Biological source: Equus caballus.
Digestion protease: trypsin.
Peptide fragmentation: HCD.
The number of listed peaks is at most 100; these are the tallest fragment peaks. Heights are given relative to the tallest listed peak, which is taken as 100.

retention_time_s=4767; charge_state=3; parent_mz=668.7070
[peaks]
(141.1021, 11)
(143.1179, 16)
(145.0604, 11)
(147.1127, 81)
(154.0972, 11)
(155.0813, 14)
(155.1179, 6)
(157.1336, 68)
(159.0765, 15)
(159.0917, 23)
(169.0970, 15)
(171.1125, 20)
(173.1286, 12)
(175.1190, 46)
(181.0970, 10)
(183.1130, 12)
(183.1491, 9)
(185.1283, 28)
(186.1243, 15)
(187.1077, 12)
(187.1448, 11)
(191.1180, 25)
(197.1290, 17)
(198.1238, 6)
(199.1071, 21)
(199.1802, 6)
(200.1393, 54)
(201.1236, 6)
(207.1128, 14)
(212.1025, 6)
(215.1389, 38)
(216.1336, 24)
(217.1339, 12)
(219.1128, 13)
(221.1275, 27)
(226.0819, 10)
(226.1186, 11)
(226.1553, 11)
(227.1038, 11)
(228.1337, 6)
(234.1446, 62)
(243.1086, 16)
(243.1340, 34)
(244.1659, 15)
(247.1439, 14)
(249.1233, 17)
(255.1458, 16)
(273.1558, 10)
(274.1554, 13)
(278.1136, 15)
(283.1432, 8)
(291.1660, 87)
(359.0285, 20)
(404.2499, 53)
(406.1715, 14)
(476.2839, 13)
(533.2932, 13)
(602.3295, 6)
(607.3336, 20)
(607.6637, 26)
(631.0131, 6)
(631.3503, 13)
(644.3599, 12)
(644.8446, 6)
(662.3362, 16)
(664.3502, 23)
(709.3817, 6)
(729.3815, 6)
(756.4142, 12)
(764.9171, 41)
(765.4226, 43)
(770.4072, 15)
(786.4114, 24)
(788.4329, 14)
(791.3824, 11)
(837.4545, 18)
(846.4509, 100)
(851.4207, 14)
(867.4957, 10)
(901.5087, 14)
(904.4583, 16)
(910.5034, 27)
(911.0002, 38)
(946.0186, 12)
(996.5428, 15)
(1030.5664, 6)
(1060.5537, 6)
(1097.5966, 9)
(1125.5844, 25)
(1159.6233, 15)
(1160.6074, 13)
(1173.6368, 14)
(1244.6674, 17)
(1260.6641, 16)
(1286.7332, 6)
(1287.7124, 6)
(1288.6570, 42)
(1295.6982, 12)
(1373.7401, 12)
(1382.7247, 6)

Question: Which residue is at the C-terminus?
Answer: K (lysine).

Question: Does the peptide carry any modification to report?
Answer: No, nothing to report.

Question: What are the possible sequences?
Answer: LAKYNQILRIEEELGSK
P(correct): 99%
Also possible: n/a

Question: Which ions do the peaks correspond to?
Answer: 147.1127 -> y1; 157.1336 -> a2; 185.1283 -> b2; 216.1336 -> y2-H2O; 234.1446 -> y2; 273.1558 -> y3-H2O; 291.1660 -> y3; 404.2499 -> y4; 406.1715 -> int(YNQ); 476.2839 -> b4; 533.2932 -> y5; 607.3336 -> y15 3+; 607.6637 -> y15 3+ 13C; 631.0131 -> y16 3+; 662.3362 -> y6; 756.4142 -> y13-NH3 2+; 764.9171 -> y13 2+; 765.4226 -> y13 2+ 13C; 791.3824 -> y7; 837.4545 -> y14-H2O 2+; 846.4509 -> y14 2+; 904.4583 -> y8; 910.5034 -> y15 2+; 911.0002 -> y15 2+ 13C; 946.0186 -> y16 2+; 1060.5537 -> y9; 1173.6368 -> y10; 1286.7332 -> y11